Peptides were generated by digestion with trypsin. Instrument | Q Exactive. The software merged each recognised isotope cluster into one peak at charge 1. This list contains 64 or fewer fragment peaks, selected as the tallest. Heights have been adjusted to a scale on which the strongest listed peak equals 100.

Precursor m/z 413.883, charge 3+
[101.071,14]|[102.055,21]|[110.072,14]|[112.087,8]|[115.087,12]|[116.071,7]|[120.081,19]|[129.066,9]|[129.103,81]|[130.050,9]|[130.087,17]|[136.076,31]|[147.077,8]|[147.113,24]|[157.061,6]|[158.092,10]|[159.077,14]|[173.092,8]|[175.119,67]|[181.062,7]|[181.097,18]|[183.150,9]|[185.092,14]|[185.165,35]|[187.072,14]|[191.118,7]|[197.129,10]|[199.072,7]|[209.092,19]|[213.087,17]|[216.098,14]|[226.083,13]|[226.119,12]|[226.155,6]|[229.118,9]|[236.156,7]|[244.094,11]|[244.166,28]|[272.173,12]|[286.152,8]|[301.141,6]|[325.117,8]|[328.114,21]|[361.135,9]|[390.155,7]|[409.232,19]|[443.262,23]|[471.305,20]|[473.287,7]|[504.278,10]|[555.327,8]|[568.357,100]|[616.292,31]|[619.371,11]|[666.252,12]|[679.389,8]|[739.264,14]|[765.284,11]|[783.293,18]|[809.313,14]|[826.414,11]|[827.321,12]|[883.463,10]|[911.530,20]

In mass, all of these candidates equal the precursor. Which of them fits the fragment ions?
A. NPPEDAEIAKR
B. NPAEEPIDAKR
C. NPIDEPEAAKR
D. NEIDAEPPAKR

Answer D: NEIDAEPPAKR. Counting the matched b and y ions gives 1 for A, 1 for B, 1 for C and 6 for D.

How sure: 0.99
Ion assignments: 102.055 -> Imm-E, 112.087 -> Imm-R-NH3, 158.092 -> y1-NH3, 175.119 -> y1, 216.098 -> a2, 226.083 -> b2-H2O, 236.156 -> y4++, 244.094 -> b2, 471.305 -> y4, 568.357 -> y5, 679.389 -> y6-H2O, 883.463 -> y8